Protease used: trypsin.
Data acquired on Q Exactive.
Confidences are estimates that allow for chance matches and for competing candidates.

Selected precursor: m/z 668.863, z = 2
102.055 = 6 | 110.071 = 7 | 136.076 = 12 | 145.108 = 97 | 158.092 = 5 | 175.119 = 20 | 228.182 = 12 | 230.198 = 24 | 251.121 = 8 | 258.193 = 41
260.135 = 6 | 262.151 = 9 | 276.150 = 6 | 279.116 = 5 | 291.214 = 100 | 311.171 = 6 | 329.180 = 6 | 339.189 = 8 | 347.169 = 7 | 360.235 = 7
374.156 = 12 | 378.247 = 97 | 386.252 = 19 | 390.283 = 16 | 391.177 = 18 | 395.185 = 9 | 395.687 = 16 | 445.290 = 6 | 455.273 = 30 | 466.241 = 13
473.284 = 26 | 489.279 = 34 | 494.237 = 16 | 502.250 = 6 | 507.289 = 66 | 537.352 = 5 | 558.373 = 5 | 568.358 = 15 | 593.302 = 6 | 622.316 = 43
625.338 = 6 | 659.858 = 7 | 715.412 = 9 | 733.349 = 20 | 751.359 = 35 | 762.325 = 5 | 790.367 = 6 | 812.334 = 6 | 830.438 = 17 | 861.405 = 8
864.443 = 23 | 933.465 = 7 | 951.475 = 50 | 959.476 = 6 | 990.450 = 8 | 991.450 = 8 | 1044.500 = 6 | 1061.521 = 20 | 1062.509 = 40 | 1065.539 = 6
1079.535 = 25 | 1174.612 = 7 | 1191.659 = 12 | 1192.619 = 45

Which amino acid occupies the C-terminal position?
Lysine, written K.

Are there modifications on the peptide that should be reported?
Yes, the following: an iTRAQ 4-plex tag on the N-terminus and an iTRAQ 4-plex tag on K9.

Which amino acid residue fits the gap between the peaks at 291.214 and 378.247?
For a gap of 87.033, the match is serine (S), with residue mass 87.032.

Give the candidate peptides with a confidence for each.
[iTRAQ4plex]-IQSLEDESK[iTRAQ4plex] [99%]

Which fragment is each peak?
- 291.21: y1
- 378.25: y2
- 507.29: y3
- 622.32: y4
- 751.36: y5
- 864.44: y6
- 951.48: y7
- 1079.54: y8
- 258.19: b1
- 386.25: b2
- 473.28: b3
- 715.41: b5
- 830.44: b6
- 959.48: b7
- 360.24: y2-H2O
- 489.28: y3-H2O
- 733.35: y5-H2O
- 933.47: y7-H2O
- 1061.52: y8-H2O
- 1062.51: y8-NH3
- 455.27: b3-H2O
- 568.36: b4-H2O
- 230.20: a1
- 445.29: a3
- 659.86: prec-H2O^2
- 311.17: int(QSL-H2O)
- 329.18: int(QSL)
- 102.06: E immonium
- 145.11: tag ion

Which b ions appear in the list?
b1, b2, b3, b5, b6 and b7.

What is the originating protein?
Melanoma inhibitory activity protein 2 (Mia2, Q91ZV0), residues 770 to 778.